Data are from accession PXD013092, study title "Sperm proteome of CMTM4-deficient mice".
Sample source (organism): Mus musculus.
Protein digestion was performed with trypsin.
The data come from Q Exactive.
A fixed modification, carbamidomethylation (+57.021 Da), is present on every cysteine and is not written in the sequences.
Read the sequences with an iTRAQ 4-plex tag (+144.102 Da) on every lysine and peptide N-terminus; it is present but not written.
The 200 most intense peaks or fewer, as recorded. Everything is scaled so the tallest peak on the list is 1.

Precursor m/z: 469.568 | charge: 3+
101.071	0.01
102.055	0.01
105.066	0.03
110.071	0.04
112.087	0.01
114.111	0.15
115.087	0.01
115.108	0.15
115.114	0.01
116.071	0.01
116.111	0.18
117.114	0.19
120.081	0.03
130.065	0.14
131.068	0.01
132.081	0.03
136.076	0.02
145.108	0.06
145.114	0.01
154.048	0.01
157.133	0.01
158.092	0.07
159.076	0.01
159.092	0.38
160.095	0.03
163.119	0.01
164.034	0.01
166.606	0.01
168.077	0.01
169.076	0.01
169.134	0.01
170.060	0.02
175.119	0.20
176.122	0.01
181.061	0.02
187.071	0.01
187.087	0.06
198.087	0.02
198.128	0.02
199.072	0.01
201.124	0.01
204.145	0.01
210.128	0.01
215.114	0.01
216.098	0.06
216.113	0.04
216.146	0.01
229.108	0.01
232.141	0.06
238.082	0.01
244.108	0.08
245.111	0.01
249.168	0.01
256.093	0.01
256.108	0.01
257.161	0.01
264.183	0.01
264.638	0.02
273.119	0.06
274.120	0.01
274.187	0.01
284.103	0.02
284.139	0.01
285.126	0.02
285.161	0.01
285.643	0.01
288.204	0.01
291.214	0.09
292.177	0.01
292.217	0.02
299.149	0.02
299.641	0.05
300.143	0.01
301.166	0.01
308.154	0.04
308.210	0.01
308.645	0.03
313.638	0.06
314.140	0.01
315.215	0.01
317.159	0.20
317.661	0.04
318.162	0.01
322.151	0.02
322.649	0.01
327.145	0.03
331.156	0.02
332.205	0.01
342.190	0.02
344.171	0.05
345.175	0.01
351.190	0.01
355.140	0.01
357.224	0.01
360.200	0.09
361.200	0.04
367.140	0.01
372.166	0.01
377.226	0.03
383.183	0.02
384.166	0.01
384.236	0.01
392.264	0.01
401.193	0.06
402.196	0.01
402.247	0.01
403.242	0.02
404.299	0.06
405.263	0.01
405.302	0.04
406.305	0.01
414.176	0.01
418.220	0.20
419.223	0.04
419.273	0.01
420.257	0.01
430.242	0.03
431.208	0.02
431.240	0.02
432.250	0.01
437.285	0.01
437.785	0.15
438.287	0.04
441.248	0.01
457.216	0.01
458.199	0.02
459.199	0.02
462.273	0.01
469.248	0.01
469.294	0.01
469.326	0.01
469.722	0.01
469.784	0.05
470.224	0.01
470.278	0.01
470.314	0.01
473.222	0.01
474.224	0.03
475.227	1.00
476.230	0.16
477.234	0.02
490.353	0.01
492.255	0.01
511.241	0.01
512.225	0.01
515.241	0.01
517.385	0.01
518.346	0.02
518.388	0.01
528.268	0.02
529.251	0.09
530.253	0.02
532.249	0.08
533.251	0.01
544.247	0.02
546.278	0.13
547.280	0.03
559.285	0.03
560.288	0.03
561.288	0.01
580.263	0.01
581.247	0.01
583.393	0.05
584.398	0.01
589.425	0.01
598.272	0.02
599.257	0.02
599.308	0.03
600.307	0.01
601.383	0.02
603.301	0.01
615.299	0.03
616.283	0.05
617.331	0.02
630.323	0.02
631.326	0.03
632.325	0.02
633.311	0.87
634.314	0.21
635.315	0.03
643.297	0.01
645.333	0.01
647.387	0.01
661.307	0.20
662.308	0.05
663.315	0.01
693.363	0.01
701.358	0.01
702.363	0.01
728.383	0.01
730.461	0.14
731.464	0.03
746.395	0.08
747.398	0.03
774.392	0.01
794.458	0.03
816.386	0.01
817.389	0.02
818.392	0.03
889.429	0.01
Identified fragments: {"175.119": "y1", "418.220": "y3", "546.278": "y4", "633.311": "y5", "317.159": "y5^2", "746.395": "y6", "232.141": "b1", "360.200": "b2", "475.227": "b3", "661.307": "b4", "774.392": "b5", "158.092": "y1-17", "344.171": "y2-17", "401.193": "y3-17", "528.268": "y4-18", "529.251": "y4-17", "615.299": "y5-18", "616.283": "y5-17", "308.154": "y5-18^2", "308.645": "y5-17^2", "728.383": "y6-18", "342.190": "b2-18", "457.216": "b3-18", "458.199": "b3-17", "643.297": "b4-18", "204.145": "a1", "332.205": "a2", "198.087": "int(SQ-18)", "201.124": "int(IS)", "216.098": "int(SQ)", "216.113": "int(GW-28)", "244.108": "int(GW)", "273.119": "int(SQG)", "372.166": "int(QGW)", "459.199": "int(SQGW)", "101.071": "immonium Q", "112.087": "immonium R-17", "159.092": "immonium W", "145.108": "intact tag", "114.111": "tag reporter", "115.108": "tag reporter", "115.114": "tag reporter", "116.111": "tag reporter", "117.114": "tag reporter", "160.095": "immonium W iso1", "176.122": "y1 iso1", "245.111": "int(GW) iso1", "274.120": "int(SQG) iso1", "317.661": "y5^2 iso1", "318.162": "y5^2 iso2", "345.175": "y2-17 iso1", "361.200": "b2 iso1", "402.196": "y3-17 iso1", "419.223": "y3 iso1", "476.230": "b3 iso1", "477.234": "b3 iso2", "530.253": "y4-17 iso1", "547.280": "y4 iso1", "634.314": "y5 iso1", "635.315": "y5 iso2", "662.308": "b4 iso1", "663.315": "b4 iso2", "747.398": "y6 iso1"}
First choice: SQDWISQGWR, probability 0.99
Mods: only the fixed ones; Explained intensity: 68%; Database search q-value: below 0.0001; Protein: Membrane-spanning 4-domains, subfamily A, member 14 (Ms4a14, A0A087WSD2); Location: 1050-1059; Organism: Mus musculus; Order taken from the database: G8-W9